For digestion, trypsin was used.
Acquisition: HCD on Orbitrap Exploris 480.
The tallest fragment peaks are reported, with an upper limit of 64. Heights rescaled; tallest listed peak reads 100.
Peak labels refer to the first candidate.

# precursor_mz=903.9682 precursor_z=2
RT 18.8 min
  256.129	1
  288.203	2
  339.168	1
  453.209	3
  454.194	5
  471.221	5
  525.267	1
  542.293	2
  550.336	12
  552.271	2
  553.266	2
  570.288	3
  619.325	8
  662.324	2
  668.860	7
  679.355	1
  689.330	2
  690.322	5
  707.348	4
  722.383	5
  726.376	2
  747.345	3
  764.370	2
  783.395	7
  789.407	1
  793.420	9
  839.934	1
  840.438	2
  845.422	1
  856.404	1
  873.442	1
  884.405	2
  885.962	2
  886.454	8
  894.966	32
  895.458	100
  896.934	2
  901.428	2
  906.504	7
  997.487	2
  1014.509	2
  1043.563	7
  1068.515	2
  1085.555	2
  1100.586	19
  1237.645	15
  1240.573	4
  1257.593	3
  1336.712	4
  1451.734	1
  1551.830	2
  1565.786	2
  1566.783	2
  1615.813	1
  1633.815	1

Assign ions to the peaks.
288.203 → y2
550.336 → y4
722.383 → y6
793.420 → y7
906.504 → y8
1043.563 → y9
1100.586 → y10
1237.645 → y11
619.325 → y11^2
1336.712 → y12
668.860 → y12^2
1451.734 → y13
726.376 → y13^2
1565.786 → y14
783.395 → y14^2
839.934 → y15^2
471.221 → b4
570.288 → b5
707.348 → b6
764.370 → b7
901.428 → b8
1014.509 → b9
1085.555 → b10
1257.593 → b12
339.168 → b3-NH3
453.209 → b4-H2O
454.194 → b4-NH3
553.266 → b5-NH3
689.330 → b6-H2O
690.322 → b6-NH3
747.345 → b7-NH3
884.405 → b8-NH3
997.487 → b9-NH3
1068.515 → b10-NH3
1240.573 → b12-NH3
542.293 → a5
679.355 → a6
894.966 → prec-H2O^2
895.458 → prec-NH3^2
840.438 → y15^2 iso1
1566.783 → y14 iso1

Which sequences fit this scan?
QINDVHGHLAGDYVLR
ID confidence: 99%